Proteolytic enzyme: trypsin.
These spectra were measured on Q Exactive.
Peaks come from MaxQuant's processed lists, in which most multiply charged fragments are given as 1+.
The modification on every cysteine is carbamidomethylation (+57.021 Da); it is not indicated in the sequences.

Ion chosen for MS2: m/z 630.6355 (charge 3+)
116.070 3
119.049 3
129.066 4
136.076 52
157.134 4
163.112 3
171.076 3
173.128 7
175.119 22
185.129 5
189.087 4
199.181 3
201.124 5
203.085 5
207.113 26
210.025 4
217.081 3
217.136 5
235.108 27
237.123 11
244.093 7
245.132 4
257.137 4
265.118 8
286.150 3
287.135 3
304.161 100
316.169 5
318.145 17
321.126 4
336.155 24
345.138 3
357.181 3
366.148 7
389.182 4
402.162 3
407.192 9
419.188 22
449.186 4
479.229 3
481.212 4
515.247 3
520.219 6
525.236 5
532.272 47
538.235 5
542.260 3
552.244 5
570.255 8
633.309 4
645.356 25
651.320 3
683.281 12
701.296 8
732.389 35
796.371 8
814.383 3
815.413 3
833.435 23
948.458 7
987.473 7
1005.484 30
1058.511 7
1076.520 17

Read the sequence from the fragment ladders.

The precursor sits at m/z 630.6355 with charge 3+, so the neutral mass is 1888.885 Da.

For the y series, read from the C-terminus and start from water plus a proton (19.018):
y1 175.119: +156.101 = R
y2 304.161: +129.042 = E
y3 419.188: +115.027 = D
y4 532.272: +113.084 = L/I
y5 645.356: +113.084 = L/I
y6 732.389: +87.033 = S
y7 833.435: +101.046 = T
y8 948.458: +115.023 = D
y9 1005.484: +57.026 = G
y10 1076.520: +71.036 = A
Gap from the last y ion to MH+: 813.37 = a stretch of undetermined residues

b series, read from the N-terminus, starting from a proton (1.007):
b2 235.108: +234.101 = tentatively A + Y, or F + S, or H + P, order unknown
b3 336.155: +101.047 = T
b5 570.255: +234.100 = tentatively A + Y, or F + S, or H + P, order unknown
b6 701.296: +131.041 = M
b7 814.383: +113.087 = L/I

Reading, N- to C-terminus: [234.101]T[234.100]MLAGDTSLLDER (unresolved stretches are given as masses). Mass does not tell L from I, so L stands for either.

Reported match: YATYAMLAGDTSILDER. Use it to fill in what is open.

- YA: calculated 234.100, observed 234.101
- YA: calculated 234.100, observed 234.100
Peptide mass: 1888.888 Da (calculated).

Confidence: secure, 98%
Peak annotations:
129.066	internal-AG
136.076	imm Y
157.134	internal-LA-CO
171.076	internal-TS-H2O
173.128	internal-SI-CO
175.119	y1
185.129	internal-LA
189.087	internal-TS
201.124	internal-SI
203.085	internal-AM
207.113	a2
217.081	internal-DT
217.136	internal-ML-CO
235.108	b2
237.123	internal-TY-CO
244.093	internal-AGD
245.132	internal-ML
265.118	internal-TY
286.150	y2-H2O
287.135	y2-NH3
304.161	y2
316.169	internal-AML
318.145	b3-H2O
336.155	b3
345.138	internal-AGDT
366.148	internal-YAM
402.162	y3-NH3
407.192	internal-ATYA
419.188	y3
479.229	internal-YAML
481.212	b4-H2O
515.247	y4-NH3
532.272	y4
542.260	a5
552.244	b5-H2O
570.255	b5
645.356	y5
683.281	b6-H2O
701.296	b6
732.389	y6
796.371	b7-H2O
814.383	b7
833.435	y7
948.458	y8
987.473	y9-H2O
1005.484	y9
1058.511	y10-H2O
1076.520	y10